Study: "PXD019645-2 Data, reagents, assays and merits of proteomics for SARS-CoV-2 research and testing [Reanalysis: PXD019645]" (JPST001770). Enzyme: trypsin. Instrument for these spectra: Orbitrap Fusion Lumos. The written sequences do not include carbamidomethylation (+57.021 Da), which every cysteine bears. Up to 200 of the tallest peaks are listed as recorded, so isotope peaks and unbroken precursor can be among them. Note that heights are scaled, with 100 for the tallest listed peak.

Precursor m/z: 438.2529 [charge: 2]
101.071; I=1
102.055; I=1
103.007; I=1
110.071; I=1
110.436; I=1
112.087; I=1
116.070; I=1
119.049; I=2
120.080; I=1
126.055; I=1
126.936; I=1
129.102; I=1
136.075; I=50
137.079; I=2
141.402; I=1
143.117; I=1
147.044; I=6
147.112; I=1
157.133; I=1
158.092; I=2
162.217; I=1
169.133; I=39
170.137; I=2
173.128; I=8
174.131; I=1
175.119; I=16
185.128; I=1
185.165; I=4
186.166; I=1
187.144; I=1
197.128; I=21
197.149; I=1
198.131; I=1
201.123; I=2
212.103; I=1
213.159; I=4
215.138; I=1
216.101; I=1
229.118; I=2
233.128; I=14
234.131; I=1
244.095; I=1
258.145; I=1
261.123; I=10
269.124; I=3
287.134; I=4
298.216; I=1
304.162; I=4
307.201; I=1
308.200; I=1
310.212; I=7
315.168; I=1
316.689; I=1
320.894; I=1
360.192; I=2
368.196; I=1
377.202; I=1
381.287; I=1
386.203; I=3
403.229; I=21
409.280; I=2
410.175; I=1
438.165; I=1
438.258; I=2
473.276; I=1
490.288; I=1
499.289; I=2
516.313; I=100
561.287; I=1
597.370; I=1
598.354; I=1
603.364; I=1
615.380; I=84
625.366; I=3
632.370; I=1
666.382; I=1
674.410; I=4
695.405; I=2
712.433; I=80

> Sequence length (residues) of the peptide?
A total of 7 residues.

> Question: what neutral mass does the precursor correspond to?
The m/z less the proton mass (1.00728), all multiplied by 2, is 874.491 Da.

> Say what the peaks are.
102.06 = Imm-E; 112.09 = Imm-R-NH3; 136.08 = Imm-Y; 137.08 = Imm-Y iso1; 158.09 = y1-NH3; 169.13 = int PV-CO; 170.14 = int PV-CO iso1; 175.12 = y1; 185.17 = int VL-CO; 186.17 = int VL-CO iso1; 197.13 = int PV; 198.13 = int PV iso1; 201.12 = int VE-CO; 213.16 = int VL; 229.12 = int VE; 233.13 = a2; 234.13 = a2 iso1; 261.12 = b2; 287.13 = y2-NH3; 304.16 = y2; 310.21 = int PVL; 360.19 = b3; 386.20 = y3-NH3; 403.23 = y3; 409.28 = int PVLV; 473.28 = b4; 499.29 = y4-NH3; 516.31 = y4; 597.37 = y5-H2O; 598.35 = y5-NH3; 615.38 = y5; 695.41 = y6-NH3; 712.43 = y6

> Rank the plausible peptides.
YPVLVER (prob. 99%)

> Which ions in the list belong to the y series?
y1, y2, y3, y4, y5 and y6.